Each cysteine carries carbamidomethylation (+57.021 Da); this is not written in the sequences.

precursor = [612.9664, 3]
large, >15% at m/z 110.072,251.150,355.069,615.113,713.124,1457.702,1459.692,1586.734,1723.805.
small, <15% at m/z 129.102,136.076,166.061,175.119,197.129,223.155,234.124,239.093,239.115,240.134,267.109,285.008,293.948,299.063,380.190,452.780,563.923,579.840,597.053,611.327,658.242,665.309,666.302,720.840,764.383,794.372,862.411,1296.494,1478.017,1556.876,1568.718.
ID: LHEKSSRDLICYCR (probable, 90%)
Mods: only the fixed ones
Calculated monoisotopic mass: 1835.8771 Da
Cleavages seen: 6 of 13
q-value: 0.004
Observed mass: 1835.877 Da
Ions assigned:
y1: 175.119
y4: 658.242
y10 2+: 665.309
y11: 1457.702
y12: 1586.734
y13: 1723.805
y13 2+: 862.411
b2: 251.150
b3: 380.190
y11-NH3 2+: 720.840
y12-H2O: 1568.718
a2: 223.155
int HE-CO: 239.115
int HE: 267.109
imm(H): 110.072
imm(Y): 136.076

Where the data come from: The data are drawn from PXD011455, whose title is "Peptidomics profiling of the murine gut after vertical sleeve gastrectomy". The sample was prepared from Mus musculus. Sample details: extract: 80% acetonitrile supernatant, HLB solid phase extraction, reduced and alkylated peptides. Undigested sample; no protease applied. Data were collected on Q Exactive.